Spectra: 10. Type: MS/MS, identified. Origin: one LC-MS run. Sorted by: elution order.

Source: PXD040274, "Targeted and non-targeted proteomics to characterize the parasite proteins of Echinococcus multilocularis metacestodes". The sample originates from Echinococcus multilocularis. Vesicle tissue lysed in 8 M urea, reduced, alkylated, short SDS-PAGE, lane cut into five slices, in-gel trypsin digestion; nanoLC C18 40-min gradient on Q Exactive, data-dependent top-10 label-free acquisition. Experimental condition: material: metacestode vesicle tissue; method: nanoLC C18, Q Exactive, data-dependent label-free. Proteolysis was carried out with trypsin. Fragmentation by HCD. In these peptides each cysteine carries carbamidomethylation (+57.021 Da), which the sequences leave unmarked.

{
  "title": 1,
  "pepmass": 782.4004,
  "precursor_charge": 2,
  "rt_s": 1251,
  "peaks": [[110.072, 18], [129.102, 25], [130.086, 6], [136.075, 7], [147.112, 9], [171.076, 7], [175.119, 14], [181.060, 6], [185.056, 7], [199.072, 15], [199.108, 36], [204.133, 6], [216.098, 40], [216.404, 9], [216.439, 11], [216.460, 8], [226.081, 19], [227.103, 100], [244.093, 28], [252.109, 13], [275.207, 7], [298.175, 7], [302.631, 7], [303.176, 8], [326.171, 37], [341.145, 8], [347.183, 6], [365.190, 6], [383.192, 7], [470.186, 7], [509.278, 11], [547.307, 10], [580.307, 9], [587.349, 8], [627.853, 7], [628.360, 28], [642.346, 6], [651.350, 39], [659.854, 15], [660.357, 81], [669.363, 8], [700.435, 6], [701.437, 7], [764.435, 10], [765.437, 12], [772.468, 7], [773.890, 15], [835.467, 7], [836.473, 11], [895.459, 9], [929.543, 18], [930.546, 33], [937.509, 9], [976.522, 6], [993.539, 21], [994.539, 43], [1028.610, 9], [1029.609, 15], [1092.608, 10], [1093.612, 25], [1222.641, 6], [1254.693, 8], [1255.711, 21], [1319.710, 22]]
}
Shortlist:
1. NEPEVGTAIAASM[Oxidation]KK at M+2 | 0.99
Monoisotopic mass: 1560.7818 Da; Share of listed intensity explained: 60%; Measured neutral mass: 1562.786 Da (M+2 peak); Residues whose order the peaks leave open: N1-E2, G6-T7, S12-M13
Annotated peaks: y(1)-H2O 129.102; y(1)-NH3 130.086; y(1) 147.112; a(2) 216.098; b(2)-H2O 226.081; b(2) 244.093; y(2) 275.207; internal PEV 326.171; b(3) 341.145; internal PEVG 383.192; b(4) 470.186; y(4) 509.278; y(5) 580.307; y(6)-CH4SO 587.349; y(13)-CH4SO^2 627.853; y(13)-CH4SO^2+i 628.360; y(6) 651.350; y(13)^2 659.854; y(13)^2+i 660.357; y(7)-CH4SO 700.435; y(7)-CH4SO+i 701.437; y(7) 764.435; y(7)+i 765.437; y(8) 835.467; y(8)+i 836.473; y(10)-CH4SO 929.543; y(10)-CH4SO+i 930.546; y(10)-NH3 976.522; y(10) 993.539; y(10)+i 994.539; y(11)-CH4SO 1028.610; y(11)-CH4SO+i 1029.609; y(11) 1092.608; y(11)+i 1093.612

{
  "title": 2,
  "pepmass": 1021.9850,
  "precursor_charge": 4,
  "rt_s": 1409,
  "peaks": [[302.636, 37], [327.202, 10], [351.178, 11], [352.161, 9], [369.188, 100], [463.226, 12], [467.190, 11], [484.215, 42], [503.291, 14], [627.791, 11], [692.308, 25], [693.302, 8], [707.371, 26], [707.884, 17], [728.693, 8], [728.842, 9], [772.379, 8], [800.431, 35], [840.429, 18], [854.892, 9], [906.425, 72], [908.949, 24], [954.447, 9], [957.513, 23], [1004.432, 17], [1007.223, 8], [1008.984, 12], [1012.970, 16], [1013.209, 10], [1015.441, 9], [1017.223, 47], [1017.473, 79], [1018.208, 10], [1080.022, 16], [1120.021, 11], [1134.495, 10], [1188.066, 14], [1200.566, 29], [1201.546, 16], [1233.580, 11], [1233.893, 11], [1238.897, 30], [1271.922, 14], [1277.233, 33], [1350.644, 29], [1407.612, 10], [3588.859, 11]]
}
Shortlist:
1. RPN[Deamidated]DVGEREAEEPVESEAAAEHHESGEAIRPAEVTQR at M+2 | 0.90
Monoisotopic mass: 4081.8962 Da; Share of listed intensity explained: 64%; Measured neutral mass: 4083.911 Da (M+2 peak); Residues whose order the peaks leave open: R1-P2, V5-R8, E9-E11, P13-E15, S16-E17, A20-E21, H23-E24, S25-G26, E27-R30, P31-E33, V34-R37
Annotated peaks: b(3)-H2O 351.178; b(3)-NH3 352.161; b(3) 369.188; b(8)^2 463.226; b(4)-NH3 467.190; b(4) 484.215; y(4) 503.291; b(11)^2 627.791; b(12)^2 692.308; y(13)^2 707.371; y(7) 800.431; y(15)^2 840.429; b(15)^2 854.892; y(16)^2 908.949; y(18)^2 1008.984; prec-NH3^4 1017.223; prec-NH3^4+i 1017.473; y(20)^2 1080.022; y(22)^2 1188.066; y(33)^3 1200.566; y(34)^3 1238.897; y(35)^3 1277.233; y(25)^2 1350.644; b(26)^2 1407.612

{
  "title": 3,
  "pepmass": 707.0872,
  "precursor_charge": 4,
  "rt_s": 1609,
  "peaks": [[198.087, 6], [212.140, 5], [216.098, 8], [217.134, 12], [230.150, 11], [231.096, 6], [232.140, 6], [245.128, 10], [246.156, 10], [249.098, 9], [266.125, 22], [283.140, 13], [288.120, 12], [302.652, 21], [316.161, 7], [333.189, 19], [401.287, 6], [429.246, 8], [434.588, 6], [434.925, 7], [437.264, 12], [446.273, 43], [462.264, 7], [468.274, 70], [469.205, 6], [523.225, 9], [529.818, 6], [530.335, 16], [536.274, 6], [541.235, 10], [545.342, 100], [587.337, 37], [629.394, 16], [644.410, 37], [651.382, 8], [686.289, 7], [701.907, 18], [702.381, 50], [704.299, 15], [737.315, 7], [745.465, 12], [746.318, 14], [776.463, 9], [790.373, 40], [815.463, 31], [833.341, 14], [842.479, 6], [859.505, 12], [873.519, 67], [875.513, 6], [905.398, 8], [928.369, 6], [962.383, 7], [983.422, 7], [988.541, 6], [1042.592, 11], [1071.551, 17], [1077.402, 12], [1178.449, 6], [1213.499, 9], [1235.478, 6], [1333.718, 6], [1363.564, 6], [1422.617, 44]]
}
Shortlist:
1. HQSTSYEEDTGKQPFTENTVVITGR at M+1 | 0.90
Monoisotopic mass: 2823.3311 Da; Share of listed intensity explained: 39%; Measured neutral mass: 2824.320 Da (M+1 peak); Residues whose order the peaks leave open: H1-Q2, S3-S5, P14-T16, G24-R25
Annotated peaks: y(2) 232.140; b(2)-NH3 249.098; b(2) 266.125; y(3)-NH3 316.161; y(3) 333.189; y(4)-NH3 429.246; y(4) 446.273; b(5)-H2O 523.225; b(5) 541.235; y(5) 545.342; y(6) 644.410; b(6)-H2O 686.289; b(6) 704.299; b(13)-H2O^2 737.315; y(7) 745.465; b(13)^2 746.318; b(7) 833.341; y(8)-NH3 842.479; y(8) 859.505; b(8) 962.383; b(17)^2 983.422; y(9) 988.541; b(9) 1077.402; b(10) 1178.449; b(11) 1235.478; y(12) 1333.718; b(12) 1363.564

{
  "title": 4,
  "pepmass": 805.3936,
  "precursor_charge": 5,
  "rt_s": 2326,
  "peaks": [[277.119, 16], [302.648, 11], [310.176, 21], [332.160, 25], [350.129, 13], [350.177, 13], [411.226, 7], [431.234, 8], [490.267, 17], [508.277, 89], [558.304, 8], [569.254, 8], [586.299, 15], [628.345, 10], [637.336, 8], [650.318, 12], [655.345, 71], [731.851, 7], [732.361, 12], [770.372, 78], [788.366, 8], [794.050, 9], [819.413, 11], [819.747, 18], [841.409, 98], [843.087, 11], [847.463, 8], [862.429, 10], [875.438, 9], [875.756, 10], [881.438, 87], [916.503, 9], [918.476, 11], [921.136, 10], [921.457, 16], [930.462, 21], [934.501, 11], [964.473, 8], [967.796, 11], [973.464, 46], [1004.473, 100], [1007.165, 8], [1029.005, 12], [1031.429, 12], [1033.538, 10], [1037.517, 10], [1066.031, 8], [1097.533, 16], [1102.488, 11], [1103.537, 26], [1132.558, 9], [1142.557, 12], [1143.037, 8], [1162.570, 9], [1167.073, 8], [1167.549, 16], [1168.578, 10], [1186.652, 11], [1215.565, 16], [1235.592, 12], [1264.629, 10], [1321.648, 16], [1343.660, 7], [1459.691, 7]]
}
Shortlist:
1. VYSVHSNEDAIKHELITHGPVEADFEVYADFPTYK at M+2 | 0.99
Monoisotopic mass: 4019.9218 Da; Share of listed intensity explained: 75%; Measured neutral mass: 4021.932 Da (M+2 peak); Residues whose order the peaks leave open: V1-S3, V4-H5, S6-D9, H13-I16, T17-H18, P20-E22, Y34-K35
Annotated peaks: internal FE 277.119; y(2) 310.176; b(3)-H2O 332.160; b(3) 350.177; y(3) 411.226; b(4)-H2O 431.234; y(4)-H2O 490.267; y(4) 508.277; a(5) 558.304; b(5) 586.299; y(5)-H2O 637.336; y(5) 655.345; b(13)-H2O^2 731.851; b(13)-NH3^2 732.361; y(6) 770.372; b(22)^3 819.413; b(22)^3+i 819.747; y(7) 841.409; b(23)^3 843.087; b(24)^3 881.438; b(16)^2 918.476; b(25)^3 930.462; b(26)^3 973.464; y(8) 1004.473; b(18)-NH3^2 1029.005; b(9) 1031.429; b(18)^2 1037.517; b(19)^2 1066.031; b(10) 1102.488; y(9) 1103.537; b(11) 1215.565; b(24)^2 1321.648; b(12) 1343.660; b(26)^2 1459.691

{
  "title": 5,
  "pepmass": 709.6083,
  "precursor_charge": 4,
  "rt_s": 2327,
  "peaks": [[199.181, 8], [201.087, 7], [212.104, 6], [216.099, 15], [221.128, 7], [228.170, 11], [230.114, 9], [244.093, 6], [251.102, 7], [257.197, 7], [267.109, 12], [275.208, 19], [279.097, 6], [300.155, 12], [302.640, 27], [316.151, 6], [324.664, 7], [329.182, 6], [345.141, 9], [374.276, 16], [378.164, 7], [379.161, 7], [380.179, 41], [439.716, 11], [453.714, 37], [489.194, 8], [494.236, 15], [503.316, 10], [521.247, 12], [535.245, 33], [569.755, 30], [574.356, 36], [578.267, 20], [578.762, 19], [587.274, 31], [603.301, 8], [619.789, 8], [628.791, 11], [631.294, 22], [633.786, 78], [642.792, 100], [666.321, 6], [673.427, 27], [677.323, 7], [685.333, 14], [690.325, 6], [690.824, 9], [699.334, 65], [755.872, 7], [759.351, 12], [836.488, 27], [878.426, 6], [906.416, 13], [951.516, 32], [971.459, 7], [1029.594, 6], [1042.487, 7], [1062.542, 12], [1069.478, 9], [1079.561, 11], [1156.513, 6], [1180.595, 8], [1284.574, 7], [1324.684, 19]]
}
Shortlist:
1. HENLHQFYSQLIGSTQDYVAEVKK at M+1 | 0.99
Monoisotopic mass: 2833.4035 Da; Share of listed intensity explained: 81%; Measured neutral mass: 2834.404 Da (M+1 peak); Residues whose order the peaks leave open: H1-E2, N3-L4, G13-T15
Annotated peaks: internal AE 201.087; internal TQ-H2O 212.104; internal SQ 216.099; internal VK 228.170; internal TQ 230.114; internal EN 244.093; internal YS 251.102; y(2)-H2O 257.197; b(2) 267.109; y(2) 275.208; internal DY 279.097; internal VAE 300.155; b(5)^2 316.151; internal SQL 329.182; internal TQD 345.141; y(3) 374.276; internal DYV 378.164; internal YSQ 379.161; b(6)^2 380.179; b(7)^2 453.714; b(4) 494.236; y(4) 503.316; b(8)^2 535.245; b(9)-H2O^2 569.755; y(5) 574.356; b(9)^2 578.762; a(5) 603.301; b(5) 631.294; b(10)-H2O^2 633.786; b(10)^2 642.792; y(6) 673.427; b(11)-H2O^2 690.325; b(11)-NH3^2 690.824; b(11)^2 699.334; b(12)^2 755.872; b(6) 759.351; y(7) 836.488; b(15)^2 878.426; b(7) 906.416; y(8) 951.516; y(9)-NH3 1062.542; b(8) 1069.478; y(9) 1079.561; b(9) 1156.513; b(10) 1284.574; y(12) 1324.684

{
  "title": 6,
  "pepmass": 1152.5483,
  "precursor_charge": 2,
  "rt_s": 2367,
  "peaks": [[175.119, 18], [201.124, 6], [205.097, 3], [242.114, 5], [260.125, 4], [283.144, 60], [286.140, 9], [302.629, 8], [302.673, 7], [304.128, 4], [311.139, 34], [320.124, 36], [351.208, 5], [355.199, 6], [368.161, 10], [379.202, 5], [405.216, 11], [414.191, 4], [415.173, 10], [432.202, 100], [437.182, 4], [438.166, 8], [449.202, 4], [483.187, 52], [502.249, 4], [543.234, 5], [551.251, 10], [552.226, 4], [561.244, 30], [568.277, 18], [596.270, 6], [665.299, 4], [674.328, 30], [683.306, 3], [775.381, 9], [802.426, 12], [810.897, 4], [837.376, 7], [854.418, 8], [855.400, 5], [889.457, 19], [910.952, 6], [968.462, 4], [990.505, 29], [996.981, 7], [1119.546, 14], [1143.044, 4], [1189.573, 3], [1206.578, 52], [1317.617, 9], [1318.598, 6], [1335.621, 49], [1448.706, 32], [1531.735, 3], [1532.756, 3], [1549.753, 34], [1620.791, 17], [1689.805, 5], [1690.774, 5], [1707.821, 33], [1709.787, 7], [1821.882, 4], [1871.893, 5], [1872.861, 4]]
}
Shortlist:
1. YFGDISATLESETSKLEPCR at M+1 | 0.99
Monoisotopic mass: 2302.0787 Da; Share of listed intensity explained: 87%; Measured neutral mass: 2303.082 Da (M+1 peak); Residues whose order the peaks leave open: Y1-F2, P18-C19
Annotated peaks: y(1) 175.119; internal IS 201.124; internal FG 205.097; internal SAT-H2O 242.114; internal SAT 260.125; a(2) 283.144; internal GDI 286.140; b(2) 311.139; internal FGD 320.124; b(3) 368.161; y(3)-H2O 414.191; y(3)-NH3 415.173; y(3) 432.202; b(4) 483.187; y(4)-H2O 543.234; y(4) 561.244; a(5) 568.277; b(5) 596.270; b(6)-H2O 665.299; y(5) 674.328; b(6) 683.306; y(13)^2 775.381; y(6) 802.426; y(14)^2 810.897; b(8)-H2O 837.376; y(15)^2 854.418; y(7) 889.457; y(16)^2 910.952; y(8) 990.505; y(18)^2 996.981; y(9) 1119.546; prec-H2O^2 1143.044; y(10) 1206.578; y(11)-H2O 1317.617; y(11)-NH3 1318.598; y(11) 1335.621; y(12) 1448.706; y(13)-H2O 1531.735; y(13) 1549.753; y(14) 1620.791; y(15)-H2O 1689.805; y(15) 1707.821; b(17) 1871.893

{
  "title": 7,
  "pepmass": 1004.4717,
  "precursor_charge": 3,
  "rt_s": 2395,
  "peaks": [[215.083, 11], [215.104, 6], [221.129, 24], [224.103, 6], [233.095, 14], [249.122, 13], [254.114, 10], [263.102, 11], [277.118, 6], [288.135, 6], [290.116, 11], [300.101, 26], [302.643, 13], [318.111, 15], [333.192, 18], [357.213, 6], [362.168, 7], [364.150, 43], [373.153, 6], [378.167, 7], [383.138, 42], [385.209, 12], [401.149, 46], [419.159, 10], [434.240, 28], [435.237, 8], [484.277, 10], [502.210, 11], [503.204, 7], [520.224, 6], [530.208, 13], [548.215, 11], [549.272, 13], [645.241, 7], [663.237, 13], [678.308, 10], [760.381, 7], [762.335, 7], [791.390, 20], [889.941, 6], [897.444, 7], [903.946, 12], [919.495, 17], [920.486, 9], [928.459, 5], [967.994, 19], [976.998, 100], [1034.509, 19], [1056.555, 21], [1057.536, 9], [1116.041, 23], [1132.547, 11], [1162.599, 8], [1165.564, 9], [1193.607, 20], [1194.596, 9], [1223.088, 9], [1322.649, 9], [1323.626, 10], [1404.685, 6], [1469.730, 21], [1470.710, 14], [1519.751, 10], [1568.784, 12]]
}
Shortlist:
1. EGMTFDVYDPSSLVFEHHKLEDTWK at M+1 | 0.99
Monoisotopic mass: 3009.3855 Da; Share of listed intensity explained: 72%; Measured neutral mass: 3010.393 Da (M+1 peak); Residues whose order the peaks leave open: E1-M3, P10-L13, W24-K25
Annotated peaks: internal MT-H2O 215.083; internal DV 215.104; internal TF-CO 221.129; internal MT 233.095; internal TF 249.122; internal FD 263.102; internal FE 277.118; internal TW 288.135; a(3) 290.116; b(3)-H2O 300.101; b(3) 318.111; y(2) 333.192; internal FDV 362.168; internal TFD 364.150; internal DVY 378.167; internal PSSL 385.209; b(4)-H2O 401.149; b(4) 419.159; y(3) 434.240; internal PSSLV 484.277; b(5)-H2O 548.215; y(4) 549.272; b(6)-H2O 663.237; y(5) 678.308; y(6) 791.390; y(7) 919.495; y(16)-H2O^2 967.994; y(16)^2 976.998; y(17)^2 1034.509; y(8) 1056.555; y(18)^2 1116.041; y(19)^2 1165.564; y(9) 1193.607; y(20)^2 1223.088; y(10) 1322.649; y(11) 1469.730; y(12) 1568.784

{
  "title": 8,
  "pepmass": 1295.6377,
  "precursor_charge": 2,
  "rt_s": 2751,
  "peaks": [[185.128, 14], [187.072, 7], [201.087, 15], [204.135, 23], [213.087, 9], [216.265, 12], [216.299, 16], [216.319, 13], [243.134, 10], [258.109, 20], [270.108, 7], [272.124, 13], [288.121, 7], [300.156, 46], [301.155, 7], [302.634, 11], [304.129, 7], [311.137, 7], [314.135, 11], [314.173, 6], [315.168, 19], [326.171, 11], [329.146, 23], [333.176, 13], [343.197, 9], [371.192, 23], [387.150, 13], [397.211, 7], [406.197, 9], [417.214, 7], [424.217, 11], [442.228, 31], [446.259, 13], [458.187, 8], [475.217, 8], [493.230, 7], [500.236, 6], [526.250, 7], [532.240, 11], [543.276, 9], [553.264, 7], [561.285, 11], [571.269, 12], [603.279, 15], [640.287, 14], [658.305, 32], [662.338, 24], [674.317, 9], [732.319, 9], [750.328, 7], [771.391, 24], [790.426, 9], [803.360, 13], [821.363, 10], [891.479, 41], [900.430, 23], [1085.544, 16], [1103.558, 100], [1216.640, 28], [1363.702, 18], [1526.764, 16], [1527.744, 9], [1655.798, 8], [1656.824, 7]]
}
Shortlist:
1. ALDAAESYLEYFLPDTKTDIEGK at M+1 | 0.99
Monoisotopic mass: 2588.2534 Da; Share of listed intensity explained: 74%; Measured neutral mass: 2589.261 Da (M+1 peak); Residues whose order the peaks leave open: A1-L2, P14-D15, G22-K23
Annotated peaks: b(2) 185.128; internal DA 187.072; internal AE 201.087; y(2) 204.135; internal PD 213.087; internal LE 243.134; internal DAA 258.109; internal AES-H2O 270.108; internal AAE 272.124; internal AES 288.121; b(3) 300.156; internal YF 311.137; internal PDT 314.135; y(3)-H2O 315.168; internal LPD 326.171; y(3) 333.176; a(4) 343.197; b(4) 371.192; internal DAAE 387.150; internal YLE 406.197; b(5)-H2O 424.217; b(5) 442.228; y(4) 446.259; internal ESYL 493.230; y(5)-H2O 543.276; b(6)-H2O 553.264; y(5) 561.285; b(6) 571.269; b(7)-H2O 640.287; b(7) 658.305; y(6) 662.338; y(7) 790.426; b(8)-H2O 803.360; b(8) 821.363; y(8) 891.479; y(10)-H2O 1085.544; y(10) 1103.558; y(11) 1216.640; y(12) 1363.702; y(13) 1526.764; y(14) 1655.798

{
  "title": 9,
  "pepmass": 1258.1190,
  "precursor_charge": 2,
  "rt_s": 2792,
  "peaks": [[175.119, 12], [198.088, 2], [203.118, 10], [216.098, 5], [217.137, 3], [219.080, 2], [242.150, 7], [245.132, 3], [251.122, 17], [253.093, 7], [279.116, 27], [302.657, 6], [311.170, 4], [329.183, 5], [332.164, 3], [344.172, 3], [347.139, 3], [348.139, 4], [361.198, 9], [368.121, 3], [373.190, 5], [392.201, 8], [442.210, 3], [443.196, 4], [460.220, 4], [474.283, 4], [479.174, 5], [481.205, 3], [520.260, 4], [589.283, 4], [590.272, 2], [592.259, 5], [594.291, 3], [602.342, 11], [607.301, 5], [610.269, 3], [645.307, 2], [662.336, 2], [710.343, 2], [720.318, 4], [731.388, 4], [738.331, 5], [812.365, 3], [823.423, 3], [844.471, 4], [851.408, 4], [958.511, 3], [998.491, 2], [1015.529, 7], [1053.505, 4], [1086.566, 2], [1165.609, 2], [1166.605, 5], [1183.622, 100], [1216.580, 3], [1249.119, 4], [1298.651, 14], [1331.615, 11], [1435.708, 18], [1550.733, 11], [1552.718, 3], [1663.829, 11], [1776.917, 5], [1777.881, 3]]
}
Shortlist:
1. FMIQSMILDHDPAGNLEQIWR at M+1 | 0.99
Monoisotopic mass: 2513.2195 Da; Share of listed intensity explained: 84%; Measured neutral mass: 2514.223 Da (M+1 peak); Residues whose order the peaks leave open: F1-M2, S5-M6
Annotated peaks: y(1) 175.119; internal QS-H2O 198.088; internal QS 216.098; internal MI-CO 217.137; internal SM 219.080; internal IQ 242.150; internal MI 245.132; a(2) 251.122; internal DH 253.093; b(2) 279.116; internal IQS-H2O 311.170; internal IQS 329.183; internal SMI 332.164; y(2)-NH3 344.172; internal QSM 347.139; y(2) 361.198; internal DHD 368.121; internal MIQ 373.190; b(3) 392.201; internal MIQS 460.220; y(3) 474.283; internal LDHD 481.205; b(4) 520.260; b(5)-H2O 589.283; y(4) 602.342; b(6)-H2O 720.318; y(5) 731.388; b(6) 738.331; a(7) 823.423; y(6) 844.471; b(7) 851.408; y(7) 958.511; y(8) 1015.529; y(18)-NH3^2 1053.505; y(9) 1086.566; y(10)-H2O 1165.609; y(10)-NH3 1166.605; y(10) 1183.622; b(10) 1216.580; y(11) 1298.651; b(11) 1331.615; y(12) 1435.708; y(13) 1550.733; y(14) 1663.829; y(15) 1776.917

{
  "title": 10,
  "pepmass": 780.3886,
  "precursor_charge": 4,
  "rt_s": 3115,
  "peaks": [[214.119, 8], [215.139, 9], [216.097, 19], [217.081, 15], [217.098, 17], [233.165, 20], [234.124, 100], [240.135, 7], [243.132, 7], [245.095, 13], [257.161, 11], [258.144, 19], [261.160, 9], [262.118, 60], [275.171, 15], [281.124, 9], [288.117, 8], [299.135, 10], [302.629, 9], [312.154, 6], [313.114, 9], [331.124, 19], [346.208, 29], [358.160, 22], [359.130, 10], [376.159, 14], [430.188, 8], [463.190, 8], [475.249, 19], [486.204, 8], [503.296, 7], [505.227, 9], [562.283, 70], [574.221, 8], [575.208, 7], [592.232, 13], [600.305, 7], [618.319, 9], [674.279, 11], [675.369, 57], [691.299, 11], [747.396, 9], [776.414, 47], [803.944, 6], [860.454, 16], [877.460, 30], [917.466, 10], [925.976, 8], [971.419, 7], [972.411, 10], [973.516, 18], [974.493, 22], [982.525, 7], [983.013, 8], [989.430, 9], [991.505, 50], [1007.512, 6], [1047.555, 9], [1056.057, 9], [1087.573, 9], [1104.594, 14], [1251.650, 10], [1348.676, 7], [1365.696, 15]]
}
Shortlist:
1. NFNSEVNTTFIEDLKNFLNTTLSEAQK at M+1 | 0.95
Monoisotopic mass: 3116.5302 Da; Share of listed intensity explained: 87%; Measured neutral mass: 3117.525 Da (M+1 peak); Residues whose order the peaks leave open: N1-F2, N7-T9, E12-D13, Q26-K27
Annotated peaks: internal VN 214.119; internal TL 215.139; internal NT 216.097; internal SE 217.081; internal FI-CO 233.165; a(2) 234.124; internal IE 243.132; b(2)-NH3 245.095; y(2)-H2O 257.161; y(2)-NH3 258.144; internal FI 261.160; b(2) 262.118; y(2) 275.171; internal SEA 288.117; internal NSE-H2O 313.114; internal NSE 331.124; y(3) 346.208; internal IED 358.160; b(3)-NH3 359.130; b(3) 376.159; b(4) 463.190; y(4) 475.249; internal LKNF 503.296; internal FIED 505.227; y(5) 562.283; b(5)-H2O 574.221; b(5)-NH3 575.208; b(5) 592.232; b(6)-NH3 674.279; y(6) 675.369; b(6) 691.299; y(13)^2 747.396; y(7) 776.414; y(14)^2 803.944; y(8) 877.460; y(16)-NH3^2 917.466; y(16)^2 925.976; y(17)-H2O^2 973.516; y(9)-NH3 974.493; y(17)^2 982.525; b(9)-H2O 989.430; y(9) 991.505; y(18)-NH3^2 1047.555; y(18)^2 1056.057; y(10)-NH3 1087.573; y(10) 1104.594; y(11) 1251.650; y(12)-NH3 1348.676; y(12) 1365.696